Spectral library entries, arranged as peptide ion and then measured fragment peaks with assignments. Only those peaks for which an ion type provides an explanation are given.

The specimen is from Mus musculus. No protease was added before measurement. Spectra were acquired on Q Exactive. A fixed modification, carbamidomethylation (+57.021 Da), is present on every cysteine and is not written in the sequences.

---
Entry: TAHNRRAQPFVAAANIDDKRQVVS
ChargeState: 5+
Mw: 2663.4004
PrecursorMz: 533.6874
ions:
- MZ: 106.05
  i: 1
  ion: "y1"
- MZ: 110.07
  i: 2
  ion: "Imm-H"
- MZ: 115.09
  i: 5
  ion: "internal AA-CO"
- MZ: 120.08
  i: 2
  ion: "Imm-F"
- MZ: 143.08
  i: 6
  ion: "internal AA"
- MZ: 145.10
  i: 2
  ion: "a2"
- MZ: 171.11
  i: 1
  ion: "internal VA"
- MZ: 186.09
  i: 4
  ion: "internal AN"
- MZ: 200.14
  i: 4
  ion: "internal NI-CO"
- MZ: 228.13
  i: 1
  ion: "internal NI"
- MZ: 257.12
  i: 3
  ion: "internal AAN"
- MZ: 328.16
  i: 2
  ion: "internal AAAN"
- MZ: 716.44
  i: 8
  ion: "y6"
- MZ: 813.46
  i: 2
  ion: "y7-H2O"
- MZ: 831.47
  i: 5
  ion: "y7"
- MZ: 907.49
  i: 7
  ion: "a8"
- MZ: 918.46
  i: 6
  ion: "b8-NH3"
- MZ: 935.49
  i: 83
  ion: "b8"
- MZ: 946.49
  i: 12
  ion: "y8"
- MZ: 1004.54
  i: 2
  ion: "a9"
- MZ: 1032.55
  i: 10
  ion: "b9"
- MZ: 1059.57
  i: 7
  ion: "y9"
- MZ: 1151.61
  i: 100
  ion: "a10"
- MZ: 1173.62
  i: 13
  ion: "y10"
- MZ: 1179.61
  i: 83
  ion: "b10"
- MZ: 1244.66
  i: 25
  ion: "y11"
- MZ: 1250.68
  i: 34
  ion: "a11"
- MZ: 1278.68
  i: 49
  ion: "b11"
- MZ: 1315.69
  i: 30
  ion: "y12"
- MZ: 1321.72
  i: 10
  ion: "a12"
- MZ: 1349.72
  i: 33
  ion: "b12"
- MZ: 1369.71
  i: 4
  ion: "y13-NH3"
- MZ: 1386.73
  i: 42
  ion: "y13"
- MZ: 1392.76
  i: 6
  ion: "a13"
- MZ: 1420.75
  i: 17
  ion: "b13"
- MZ: 1485.79
  i: 13
  ion: "y14"
- MZ: 1491.78
  i: 5
  ion: "b14"
- MZ: 1605.84
  i: 3
  ion: "b15"
ID confidence: 99%

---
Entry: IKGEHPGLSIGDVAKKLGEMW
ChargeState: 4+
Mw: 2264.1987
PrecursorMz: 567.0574
ions:
- MZ: 102.06
  i: 7
  ion: "Imm-E"
- MZ: 104.05
  i: 17
  ion: "Imm-M"
- MZ: 110.07
  i: 26
  ion: "Imm-H"
- MZ: 143.12
  i: 9
  ion: "internal GL-CO"
- MZ: 155.08
  i: 11
  ion: "internal PG"
- MZ: 159.09
  i: 16
  ion: "Imm-W"
- MZ: 171.11
  i: 6
  ion: "internal GL"
- MZ: 173.13
  i: 11
  ion: "internal LS-CO"
- MZ: 201.12
  i: 13
  ion: "internal LS"
- MZ: 205.10
  i: 45
  ion: "y1"
- MZ: 268.16
  i: 7
  ion: "internal PGL"
- MZ: 306.12
  i: 14
  ion: "internal GEH-H2O"
- MZ: 324.13
  i: 28
  ion: "internal GEH"
- MZ: 336.14
  i: 15
  ion: "y2"
- MZ: 355.20
  i: 7
  ion: "internal PGLS"
- MZ: 452.22
  i: 19
  ion: "internal KGEH"
- MZ: 537.31
  i: 7
  ion: "a5"
- MZ: 565.31
  i: 32
  ion: "b5"
- MZ: 717.37
  i: 6
  ion: "y13^2+"
- MZ: 719.38
  i: 9
  ion: "b7"
- MZ: 763.38
  i: 14
  ion: "y6"
- MZ: 891.47
  i: 22
  ion: "y7"
- MZ: 901.48
  i: 6
  ion: "b9-H2O"
- MZ: 919.49
  i: 16
  ion: "b9"
- MZ: 1061.58
  i: 17
  ion: "y9"
- MZ: 1204.63
  i: 22
  ion: "b12"
- MZ: 1233.63
  i: 9
  ion: "y11"
- MZ: 1546.82
  i: 8
  ion: "y14"
- MZ: 1603.84
  i: 23
  ion: "y15"
- MZ: 1700.89
  i: 58
  ion: "y16"
- MZ: 1819.94
  i: 18
  ion: "y17-H2O"
- MZ: 1837.96
  i: 12
  ion: "y17"
- MZ: 2024.02
  i: 82
  ion: "y19"
- MZ: 2152.11
  i: 100
  ion: "y20"
ID confidence: 99%